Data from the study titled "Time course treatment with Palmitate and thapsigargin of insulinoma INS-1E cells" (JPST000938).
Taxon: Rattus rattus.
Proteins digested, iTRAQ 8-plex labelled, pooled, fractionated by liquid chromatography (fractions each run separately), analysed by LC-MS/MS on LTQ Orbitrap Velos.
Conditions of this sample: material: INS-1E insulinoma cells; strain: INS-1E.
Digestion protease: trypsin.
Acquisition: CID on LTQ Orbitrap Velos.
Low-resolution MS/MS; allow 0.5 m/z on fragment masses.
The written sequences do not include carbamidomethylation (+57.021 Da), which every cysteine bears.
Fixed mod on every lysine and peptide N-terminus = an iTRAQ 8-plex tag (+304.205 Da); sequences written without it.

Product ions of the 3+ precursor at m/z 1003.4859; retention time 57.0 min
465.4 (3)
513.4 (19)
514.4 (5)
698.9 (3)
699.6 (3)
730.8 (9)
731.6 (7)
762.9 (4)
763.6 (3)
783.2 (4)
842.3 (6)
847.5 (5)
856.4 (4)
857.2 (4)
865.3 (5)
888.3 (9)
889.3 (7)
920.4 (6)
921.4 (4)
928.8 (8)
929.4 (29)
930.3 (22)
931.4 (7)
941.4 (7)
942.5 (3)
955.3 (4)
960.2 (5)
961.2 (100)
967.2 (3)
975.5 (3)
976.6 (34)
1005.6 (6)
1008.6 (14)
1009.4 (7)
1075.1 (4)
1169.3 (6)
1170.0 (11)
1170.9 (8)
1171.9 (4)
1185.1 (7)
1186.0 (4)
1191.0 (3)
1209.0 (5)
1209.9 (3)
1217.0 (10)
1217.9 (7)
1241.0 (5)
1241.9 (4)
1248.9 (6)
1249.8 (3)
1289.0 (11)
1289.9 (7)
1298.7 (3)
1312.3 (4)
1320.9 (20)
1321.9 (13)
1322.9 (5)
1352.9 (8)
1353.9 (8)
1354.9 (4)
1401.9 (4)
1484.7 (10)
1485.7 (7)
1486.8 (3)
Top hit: CTYLVLDEADRM(+15.99)LDM(+15.99)GFEPQIR
Est. probability: 90%
Other possibilities: none in contention
Molecular formula: C122[13C]7H206N33[15N]O42S3
Monoisotopic mass: 3007.4396 Da
Precursor mass error: -1.2 ppm
Explained intensity: 25%
Order not shown by the fragments: T2-D7, A9-D10, R11-D14, M15-E18, P19-R22
Assigned peaks:
- 513.4: y4
- 762.9: y12^2+
- 920.4: y15^2+
- 465.4: b1
- 1170.0: b7
- 1298.7: b8
- 1484.7: b10
- 1008.6: b14^2+
- 975.5: y8-H2O
- 976.6: y8-NH3
- 1289.0: b19-NH3^2+
- 514.4: y4 isotope
- 1170.9: b7 isotope
- 1485.7: b10 isotope